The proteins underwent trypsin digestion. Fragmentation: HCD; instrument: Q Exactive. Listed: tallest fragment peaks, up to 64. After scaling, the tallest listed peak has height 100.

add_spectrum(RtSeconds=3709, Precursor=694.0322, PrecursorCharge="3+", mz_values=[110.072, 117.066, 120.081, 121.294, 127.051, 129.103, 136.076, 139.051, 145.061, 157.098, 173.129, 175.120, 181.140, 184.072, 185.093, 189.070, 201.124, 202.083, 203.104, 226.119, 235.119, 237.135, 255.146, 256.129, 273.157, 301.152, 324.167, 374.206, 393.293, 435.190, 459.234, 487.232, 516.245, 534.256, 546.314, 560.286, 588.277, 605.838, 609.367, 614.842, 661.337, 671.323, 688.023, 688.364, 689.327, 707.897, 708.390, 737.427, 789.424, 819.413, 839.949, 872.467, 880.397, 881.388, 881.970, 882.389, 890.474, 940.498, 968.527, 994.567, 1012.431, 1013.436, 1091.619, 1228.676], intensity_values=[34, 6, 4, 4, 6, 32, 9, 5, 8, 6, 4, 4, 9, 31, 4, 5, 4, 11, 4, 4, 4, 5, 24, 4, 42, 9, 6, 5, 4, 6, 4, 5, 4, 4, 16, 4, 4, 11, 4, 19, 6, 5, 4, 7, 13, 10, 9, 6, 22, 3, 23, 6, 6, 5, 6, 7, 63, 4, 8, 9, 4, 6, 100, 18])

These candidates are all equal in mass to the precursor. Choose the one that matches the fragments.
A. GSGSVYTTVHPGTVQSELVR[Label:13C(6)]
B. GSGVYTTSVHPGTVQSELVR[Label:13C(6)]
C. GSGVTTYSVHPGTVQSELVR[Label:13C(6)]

Selected: C, GSGVTTYSVHPGTVQSELVR[Label:13C(6)]. Ion matches (b and y): 12 for A, 15 for B and 17 for C.

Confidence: 0.99
Ions assigned: 1091.619 y(10); 890.474 y(16)(2+); 273.157 a(4); 110.072 immonium H; 129.103 internal GV-CO; 184.072 b(3)-H2O; 839.949 y(15)(2+); 789.424 y(14)(2+); 614.842 y(11)(2+); 1228.676 y(11); 546.314 y(10)(2+); 605.838 y(11)-H2O(2+); 202.083 b(3); 707.897 y(13)(2+); 301.152 b(4); 136.076 immonium Y; 181.140 y(1); 994.567 y(9); 145.061 b(2); 968.527 y(18)(2+); 688.364 p-NH3(3+); 157.098 internal GV; 127.051 b(2)-H2O; 737.427 y(6); 324.167 internal SVH; 117.066 a(2); 487.232 internal YSVH; 237.135 internal VH; 185.093 internal TT-H2O; 203.104 internal TT; 609.367 y(5); 201.124 internal VT; 173.129 internal VT-CO; 393.293 y(3); 256.129 internal PGT; 235.119 internal HP; 688.023 p-H2O(3+)